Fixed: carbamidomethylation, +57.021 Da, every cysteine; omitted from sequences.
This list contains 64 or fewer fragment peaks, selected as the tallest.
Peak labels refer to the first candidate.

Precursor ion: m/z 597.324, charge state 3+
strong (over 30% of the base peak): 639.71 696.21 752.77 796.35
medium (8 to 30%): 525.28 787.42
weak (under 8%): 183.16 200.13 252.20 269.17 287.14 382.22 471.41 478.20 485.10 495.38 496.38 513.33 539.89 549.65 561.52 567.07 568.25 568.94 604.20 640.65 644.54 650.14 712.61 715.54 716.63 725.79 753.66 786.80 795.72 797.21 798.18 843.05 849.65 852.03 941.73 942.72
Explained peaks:
y8	941.73
y8++	471.41
y11++	604.20
y12++	639.71
y13++	696.21
y14++	752.77
y15++	796.35
b2	200.13
y15-H2O+++	525.28
b2-NH3	183.16
y15-H2O++ or y15-NH3++	787.42
y8 13C	942.72
First choice: AQSLLAAGHPEGEQIIR [99%]
Elemental formula: C77H128N24O25; Order taken from the database: A1-Q2, A7-H9, P10-R17

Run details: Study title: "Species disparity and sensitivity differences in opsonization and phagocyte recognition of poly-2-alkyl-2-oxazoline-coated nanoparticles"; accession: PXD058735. The digesting enzyme was trypsin. Precursors were fragmented using CID; instrument: LTQ Orbitrap. The fragment scans are low resolution (about ±0.5 m/z).